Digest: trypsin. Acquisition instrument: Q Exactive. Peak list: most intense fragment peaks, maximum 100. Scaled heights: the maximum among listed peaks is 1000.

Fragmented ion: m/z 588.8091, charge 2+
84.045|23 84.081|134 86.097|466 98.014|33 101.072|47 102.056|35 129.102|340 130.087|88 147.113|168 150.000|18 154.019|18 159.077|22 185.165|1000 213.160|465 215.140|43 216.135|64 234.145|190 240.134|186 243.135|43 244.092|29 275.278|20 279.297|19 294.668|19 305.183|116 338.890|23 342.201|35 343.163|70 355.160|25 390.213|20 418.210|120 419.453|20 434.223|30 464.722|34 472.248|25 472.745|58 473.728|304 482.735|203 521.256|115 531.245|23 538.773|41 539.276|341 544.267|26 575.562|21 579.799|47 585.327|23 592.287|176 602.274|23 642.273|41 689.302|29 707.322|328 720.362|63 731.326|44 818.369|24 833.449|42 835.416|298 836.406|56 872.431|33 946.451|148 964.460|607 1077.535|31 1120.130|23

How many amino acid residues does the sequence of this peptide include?
It contains 11 residues.

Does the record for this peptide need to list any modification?
No reportable modification.

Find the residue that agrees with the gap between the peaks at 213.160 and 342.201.
Subtraction gives 129.041, which matches the residue mass of glutamate (E) (129.043).

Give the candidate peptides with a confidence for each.
1. VIEKDASEASK 0.99

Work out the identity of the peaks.
84.045 E-H2O immonium | 84.081 K-NH3 immonium | 86.097 L/I immonium | 102.056 E immonium | 129.102 y1-H2O | 130.087 y1-NH3 | 147.113 y1 | 159.077 internal-AS | 185.165 a2 | 213.160 b2 | 215.140 internal-IE-CO | 216.135 y2-H2O | 234.145 y2 | 243.135 internal-IE | 305.183 y3 | 342.201 b3 | 418.210 y8++ | 434.223 y4 | 472.248 b9++ | 473.728 y9-H2O++ | 482.735 y9++ | 521.256 y5 | 539.276 y10++ | 579.799 parent-H2O++ | 585.327 b5 | 592.287 y6 | 689.302 y7-H2O | 707.322 y7 | 835.416 y8 | 872.431 b8 | 946.451 y9-H2O | 964.460 y9 | 1077.535 y10

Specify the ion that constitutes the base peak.
The peak at m/z 185.165 belongs to a2, i.e. the first 2 residues (VI), charge 1+, minus CO.

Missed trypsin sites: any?
The missed-cleavage count is 1, with no cut after K4.